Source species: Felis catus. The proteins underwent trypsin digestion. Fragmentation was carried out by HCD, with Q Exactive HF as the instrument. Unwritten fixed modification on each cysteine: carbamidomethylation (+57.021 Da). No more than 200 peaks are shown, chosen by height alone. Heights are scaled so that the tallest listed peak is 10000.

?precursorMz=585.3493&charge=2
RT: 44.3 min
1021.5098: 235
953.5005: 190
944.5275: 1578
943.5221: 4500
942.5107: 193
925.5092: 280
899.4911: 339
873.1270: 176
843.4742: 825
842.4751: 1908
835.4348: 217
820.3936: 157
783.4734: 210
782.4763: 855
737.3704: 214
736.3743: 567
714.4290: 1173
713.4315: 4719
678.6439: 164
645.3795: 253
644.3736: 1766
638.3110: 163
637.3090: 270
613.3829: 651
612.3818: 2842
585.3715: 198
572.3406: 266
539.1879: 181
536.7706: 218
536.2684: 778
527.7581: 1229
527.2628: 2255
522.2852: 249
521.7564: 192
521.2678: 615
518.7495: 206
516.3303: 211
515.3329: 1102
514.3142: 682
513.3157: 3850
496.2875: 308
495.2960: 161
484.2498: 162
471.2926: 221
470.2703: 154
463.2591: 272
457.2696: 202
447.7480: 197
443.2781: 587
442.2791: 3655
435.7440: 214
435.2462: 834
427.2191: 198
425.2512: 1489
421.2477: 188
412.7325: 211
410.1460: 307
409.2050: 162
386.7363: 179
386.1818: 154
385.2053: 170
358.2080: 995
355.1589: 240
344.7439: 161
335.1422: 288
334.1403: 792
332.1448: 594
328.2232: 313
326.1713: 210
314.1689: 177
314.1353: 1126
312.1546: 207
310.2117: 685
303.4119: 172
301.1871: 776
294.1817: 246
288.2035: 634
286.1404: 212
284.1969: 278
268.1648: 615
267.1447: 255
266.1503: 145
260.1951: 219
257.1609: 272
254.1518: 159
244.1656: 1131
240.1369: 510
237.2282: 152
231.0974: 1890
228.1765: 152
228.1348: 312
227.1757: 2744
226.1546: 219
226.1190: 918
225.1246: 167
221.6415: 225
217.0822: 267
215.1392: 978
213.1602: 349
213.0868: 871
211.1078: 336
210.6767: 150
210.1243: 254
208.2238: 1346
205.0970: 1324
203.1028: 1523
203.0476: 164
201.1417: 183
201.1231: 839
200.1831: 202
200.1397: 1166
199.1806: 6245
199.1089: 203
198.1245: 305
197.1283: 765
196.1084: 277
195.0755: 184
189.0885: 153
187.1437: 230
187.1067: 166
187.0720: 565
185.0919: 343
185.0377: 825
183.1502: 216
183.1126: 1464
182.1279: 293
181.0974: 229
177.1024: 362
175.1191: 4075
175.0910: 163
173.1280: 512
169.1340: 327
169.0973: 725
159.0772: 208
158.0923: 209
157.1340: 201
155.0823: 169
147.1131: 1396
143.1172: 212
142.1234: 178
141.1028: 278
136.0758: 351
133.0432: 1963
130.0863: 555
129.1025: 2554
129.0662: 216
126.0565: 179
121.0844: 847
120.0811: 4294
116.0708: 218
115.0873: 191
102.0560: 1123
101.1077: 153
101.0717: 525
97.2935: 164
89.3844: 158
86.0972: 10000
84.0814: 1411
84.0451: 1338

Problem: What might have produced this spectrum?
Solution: LLTETVAPAVR
How sure: 0.99

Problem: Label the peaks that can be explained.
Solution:
- 175.1191: y1 +R
- 442.2791: y4 +PAV
- 513.3157: y5 +A
- 257.1609: y5^2
- 612.3818: y6 +V
- 713.4315: y7 +T
- 842.4751: y8 +E
- 943.5221: y9 +T
- 227.1757: b2 +LL
- 328.2232: b3 +T
- 457.2696: b4 +E
- 158.0923: y1-NH3
- 425.2512: y4-NH3
- 496.2875: y5-NH3
- 412.7325: y8-H2O^2
- 925.5092: y9-H2O
- 463.2591: y9-H2O^2
- 310.2117: b3-H2O
- 199.1806: a2
- 141.1028: int(AP-CO)
- 169.0973: int(AP)
- 173.1280: int(TV-CO)
- 183.1126: int(TV-H2O)
- 187.1437: int(LT-CO)
- 197.1283: int(LT-H2O)
- 201.1231: int(TV)
- 203.1028: int(TE-CO)
- 213.0868: int(TE-H2O)
- 215.1392: int(LT)
- 231.0974: int(TE)
- 240.1369: int(APA)
- 268.1648: int(VAP)
- 314.1353: int(TET-H2O)
- 332.1448: int(TET)
- 84.0451: Imm-E-H2O
- 86.0972: Imm-L/I
- 102.0560: Imm-E
- 200.1831: a2+i
- 228.1765: b2+i
- 443.2781: y4+i
- 514.3142: y5+i
- 613.3829: y6+i
- 714.4290: y7+i
- 843.4742: y8+i
- 944.5275: y9+i

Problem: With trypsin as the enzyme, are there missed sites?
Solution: No, none.

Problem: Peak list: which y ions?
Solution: y1, y4, y5, y6, y7, y8 and y9.